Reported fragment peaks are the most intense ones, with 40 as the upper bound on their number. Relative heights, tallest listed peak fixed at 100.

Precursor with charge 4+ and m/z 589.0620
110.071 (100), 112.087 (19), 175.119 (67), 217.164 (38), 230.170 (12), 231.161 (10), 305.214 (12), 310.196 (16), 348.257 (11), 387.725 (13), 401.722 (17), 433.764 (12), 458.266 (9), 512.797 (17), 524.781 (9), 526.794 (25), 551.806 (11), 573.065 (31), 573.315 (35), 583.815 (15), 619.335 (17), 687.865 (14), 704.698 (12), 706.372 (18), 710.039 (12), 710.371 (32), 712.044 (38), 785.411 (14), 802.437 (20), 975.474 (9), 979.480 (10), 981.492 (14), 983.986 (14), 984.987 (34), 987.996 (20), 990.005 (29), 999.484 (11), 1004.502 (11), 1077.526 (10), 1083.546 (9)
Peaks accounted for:
immonium H: 110.071
immonium R-NH3: 112.087
y1: 175.119
b1²⁺: 231.161
tag ion: 305.214
y4²⁺: 433.764
precursor-CH4SO⁴⁺: 573.065
precursor-CH4SO⁴⁺ iso1: 573.315
y7²⁺: 619.335
y8²⁺: 687.865
b4-CH4SO: 802.437
Likeliest peptide: (+304.21)-RM(+15.99)EELHNQEMQK(+304.21)R
Estimated confidence: 0.90
Formula: C85[13C]14H167N27[15N]4O30S2
Theoretical neutral mass: 2352.2288 Da
Precursor mass error: -4.2 ppm
Bonds covered: 5 of 12
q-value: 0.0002
From protein: Splicing factor, proline- and glutamine-rich (SFPQ, P23246)
Organism: Homo sapiens
Observed mass: 2352.219 Da

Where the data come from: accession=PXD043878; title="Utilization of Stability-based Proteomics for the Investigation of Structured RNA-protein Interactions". Organism of origin: Homo sapiens. LNCaP nuclear lysates treated with RNA ligands; SPROX, TPP or triple helix pulldown; iFASP digestion, TMT 16-plex labelling, offline C18 cleanup; LC-MS/MS on Orbitrap Exploris 480. The sample: strain: LNCaP; material: nuclear lysate. Digestion enzyme: trypsin. The peptide ions were fragmented by HCD; the mass spectrometer was Orbitrap Exploris 480.